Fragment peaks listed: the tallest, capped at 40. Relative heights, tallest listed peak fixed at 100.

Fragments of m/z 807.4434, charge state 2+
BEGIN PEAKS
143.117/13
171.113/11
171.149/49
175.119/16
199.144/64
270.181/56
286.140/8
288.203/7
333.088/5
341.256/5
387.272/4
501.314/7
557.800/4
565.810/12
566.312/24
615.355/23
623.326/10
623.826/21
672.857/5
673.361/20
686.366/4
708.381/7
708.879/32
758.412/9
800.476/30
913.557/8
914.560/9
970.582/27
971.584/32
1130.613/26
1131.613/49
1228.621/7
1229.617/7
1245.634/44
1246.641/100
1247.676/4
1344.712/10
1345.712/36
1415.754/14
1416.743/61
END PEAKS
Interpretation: VVAVDC(+57.02)GIK(+57.02)NNVIR (high)
Modified residues: carbamidomethylation on C6 and carbamidomethylation on K9
Theoretical neutral mass: 1612.8719 Da
Precursor error: +0.2 ppm
Explained intensity: 58%
Organism: Mus musculus
Order taken from the database: none
What each peak is:
| m/z | ion |
|---|---|
| 175.119 | y1 |
| 288.203 | y2 |
| 387.272 | y3 |
| 501.314 | y4 |
| 615.355 | y5 |
| 800.476 | y6 |
| 913.557 | y7 |
| 970.582 | y8 |
| 1130.613 | y9 |
| 565.810 | y9²⁺ |
| 1245.634 | y10 |
| 623.326 | y10²⁺ |
| 1344.712 | y11 |
| 672.857 | y11²⁺ |
| 1415.754 | y12 |
| 708.381 | y12²⁺ |
| 199.144 | b2 |
| 270.181 | b3 |
| 1228.621 | y10-NH3 |
| 171.149 | a2 |
| 143.117 | int VA-CO |
| 171.113 | int VA |
| 286.140 | int AVD |
| 333.088 | int DC(+57.02)G |
| 914.560 | y7 M+1 |
| 971.584 | y8 M+1 |
| 1229.617 | y10-NH3 M+1 |

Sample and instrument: The sample was prepared from Mus musculus. Sample details: material: liver; extract: carbamyl-lysine peptide immunoenrichment. Digestion was done with trypsin. Mass spectrometer: Orbitrap Fusion Lumos. Fragmentation method: HCD.